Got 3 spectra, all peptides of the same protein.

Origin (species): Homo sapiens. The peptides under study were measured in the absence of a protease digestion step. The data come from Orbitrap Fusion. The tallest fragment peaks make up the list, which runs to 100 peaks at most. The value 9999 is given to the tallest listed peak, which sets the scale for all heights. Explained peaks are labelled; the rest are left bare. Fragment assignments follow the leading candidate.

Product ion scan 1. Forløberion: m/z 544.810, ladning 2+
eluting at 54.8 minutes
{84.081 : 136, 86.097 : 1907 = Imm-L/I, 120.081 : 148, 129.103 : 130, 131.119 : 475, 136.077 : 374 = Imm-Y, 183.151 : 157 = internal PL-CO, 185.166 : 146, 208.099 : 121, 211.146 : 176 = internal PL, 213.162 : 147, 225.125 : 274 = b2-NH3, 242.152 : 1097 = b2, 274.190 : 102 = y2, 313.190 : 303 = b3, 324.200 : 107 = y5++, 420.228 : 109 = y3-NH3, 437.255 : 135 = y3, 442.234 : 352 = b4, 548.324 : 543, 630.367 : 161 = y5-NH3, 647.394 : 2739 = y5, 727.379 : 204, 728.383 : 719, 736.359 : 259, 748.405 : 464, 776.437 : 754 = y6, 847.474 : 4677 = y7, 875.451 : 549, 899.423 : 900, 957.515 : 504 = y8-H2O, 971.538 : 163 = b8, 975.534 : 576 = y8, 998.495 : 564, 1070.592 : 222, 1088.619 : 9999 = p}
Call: IQAEPLYRV (99%)

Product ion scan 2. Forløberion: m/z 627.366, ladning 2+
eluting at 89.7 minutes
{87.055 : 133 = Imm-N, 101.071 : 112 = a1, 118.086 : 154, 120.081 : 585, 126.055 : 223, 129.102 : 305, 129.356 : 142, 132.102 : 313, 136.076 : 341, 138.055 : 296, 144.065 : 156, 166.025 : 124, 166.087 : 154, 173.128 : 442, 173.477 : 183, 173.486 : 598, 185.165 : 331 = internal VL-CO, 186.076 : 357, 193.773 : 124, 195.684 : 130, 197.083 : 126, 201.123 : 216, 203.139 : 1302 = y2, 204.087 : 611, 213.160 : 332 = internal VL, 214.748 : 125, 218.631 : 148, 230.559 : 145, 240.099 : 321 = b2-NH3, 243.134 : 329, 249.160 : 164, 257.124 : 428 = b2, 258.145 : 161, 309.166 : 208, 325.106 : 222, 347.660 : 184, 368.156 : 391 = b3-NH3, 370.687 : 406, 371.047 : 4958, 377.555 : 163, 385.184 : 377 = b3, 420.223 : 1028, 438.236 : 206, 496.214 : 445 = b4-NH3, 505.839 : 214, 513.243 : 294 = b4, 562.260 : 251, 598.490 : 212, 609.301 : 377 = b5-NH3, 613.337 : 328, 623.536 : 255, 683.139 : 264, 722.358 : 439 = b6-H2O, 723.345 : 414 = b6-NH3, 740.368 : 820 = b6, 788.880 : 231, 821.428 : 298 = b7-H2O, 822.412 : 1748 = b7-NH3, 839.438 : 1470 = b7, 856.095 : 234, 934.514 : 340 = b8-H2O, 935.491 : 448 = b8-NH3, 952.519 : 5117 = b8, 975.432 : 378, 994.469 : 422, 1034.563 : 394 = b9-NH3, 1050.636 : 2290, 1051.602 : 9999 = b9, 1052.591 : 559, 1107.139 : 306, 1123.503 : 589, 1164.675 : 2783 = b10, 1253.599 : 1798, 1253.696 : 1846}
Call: QQQQLNVLVLA (99%)

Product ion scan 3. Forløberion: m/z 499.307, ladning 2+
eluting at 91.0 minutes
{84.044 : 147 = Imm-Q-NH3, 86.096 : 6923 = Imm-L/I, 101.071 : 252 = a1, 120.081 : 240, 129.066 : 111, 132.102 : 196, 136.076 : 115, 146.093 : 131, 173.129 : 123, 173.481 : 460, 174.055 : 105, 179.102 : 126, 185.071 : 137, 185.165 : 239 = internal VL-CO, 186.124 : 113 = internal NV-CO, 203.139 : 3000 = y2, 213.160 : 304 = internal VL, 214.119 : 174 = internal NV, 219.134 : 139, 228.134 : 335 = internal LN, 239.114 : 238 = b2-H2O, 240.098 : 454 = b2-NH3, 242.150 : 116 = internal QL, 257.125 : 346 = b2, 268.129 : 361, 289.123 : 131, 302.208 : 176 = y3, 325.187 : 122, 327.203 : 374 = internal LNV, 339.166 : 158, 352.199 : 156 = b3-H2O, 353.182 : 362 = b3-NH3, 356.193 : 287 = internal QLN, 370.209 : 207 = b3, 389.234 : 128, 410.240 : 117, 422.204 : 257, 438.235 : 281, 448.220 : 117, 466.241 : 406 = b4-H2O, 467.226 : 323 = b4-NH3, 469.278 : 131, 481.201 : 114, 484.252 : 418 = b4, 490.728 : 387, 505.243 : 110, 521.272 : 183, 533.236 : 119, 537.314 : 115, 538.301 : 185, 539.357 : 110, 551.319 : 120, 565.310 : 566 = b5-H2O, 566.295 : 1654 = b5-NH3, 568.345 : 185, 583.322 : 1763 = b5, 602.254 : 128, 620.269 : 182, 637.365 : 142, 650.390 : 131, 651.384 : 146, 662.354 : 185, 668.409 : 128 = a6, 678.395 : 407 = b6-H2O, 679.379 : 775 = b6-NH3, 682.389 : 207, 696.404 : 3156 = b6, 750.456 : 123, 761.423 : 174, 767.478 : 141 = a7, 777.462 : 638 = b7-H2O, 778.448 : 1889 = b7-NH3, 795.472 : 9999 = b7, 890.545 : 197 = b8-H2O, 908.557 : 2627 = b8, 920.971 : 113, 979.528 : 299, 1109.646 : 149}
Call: QQLNVLVLA (99%)

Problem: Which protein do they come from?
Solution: Microtubule-associated protein 1A (MAP1A, P78559).